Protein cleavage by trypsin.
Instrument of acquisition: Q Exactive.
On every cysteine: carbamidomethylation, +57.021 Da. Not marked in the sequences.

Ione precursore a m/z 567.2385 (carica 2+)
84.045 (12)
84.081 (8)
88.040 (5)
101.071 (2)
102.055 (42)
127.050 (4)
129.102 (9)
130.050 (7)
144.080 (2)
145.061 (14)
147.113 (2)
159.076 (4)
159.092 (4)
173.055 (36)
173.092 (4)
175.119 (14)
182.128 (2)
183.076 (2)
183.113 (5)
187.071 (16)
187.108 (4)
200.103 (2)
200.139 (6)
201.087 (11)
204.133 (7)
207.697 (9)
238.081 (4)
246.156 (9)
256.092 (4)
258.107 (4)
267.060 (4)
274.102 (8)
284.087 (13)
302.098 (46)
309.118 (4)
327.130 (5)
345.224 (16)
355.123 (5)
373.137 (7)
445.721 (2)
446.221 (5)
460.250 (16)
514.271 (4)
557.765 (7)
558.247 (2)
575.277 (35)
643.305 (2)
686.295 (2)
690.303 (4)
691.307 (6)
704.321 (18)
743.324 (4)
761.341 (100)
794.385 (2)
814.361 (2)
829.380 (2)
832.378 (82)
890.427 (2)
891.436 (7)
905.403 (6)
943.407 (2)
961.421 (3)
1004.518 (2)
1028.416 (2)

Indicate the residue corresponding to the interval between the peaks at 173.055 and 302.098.
That is a gap of 129.043, so it matches glutamate (E) (residue mass 129.043).

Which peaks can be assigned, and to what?
84.045: imm. E-H2O
88.040: a1
102.055: imm. E
145.061: a2
159.076: internal-GE-CO
173.055: b2
173.092: internal-EA-CO
175.119: y1
183.076: internal-EA-H2O
187.071: internal-GE
201.087: internal-EA
246.156: y2
258.107: internal-GEA
274.102: a3
284.087: b3-H2O
302.098: b3
345.224: y3
355.123: b4-H2O
373.137: b4
460.250: y4
558.247: y5-NH3
575.277: y5
704.321: y6
743.324: y7-H2O
761.341: y7
814.361: y8-H2O
832.378: y8
943.407: y9-H2O
961.421: y9

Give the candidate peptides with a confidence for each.
DGEAGEDDVAR
P(correct): 0.99
Not ruled out: none close

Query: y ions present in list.
y1, y2, y3, y4, y5, y6, y7, y8 and y9.

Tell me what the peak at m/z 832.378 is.
The peak at m/z 832.378 is assigned to y8, which represents the last 8 residues (AGEDDVAR), charge 1+.

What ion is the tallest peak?
The peak at m/z 761.341 belongs to y7, i.e. the last 7 residues (GEDDVAR), charge 1+.

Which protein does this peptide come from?
Ribosome-recycling factor (frr, A0A9R0NTW1), residues 145 to 155.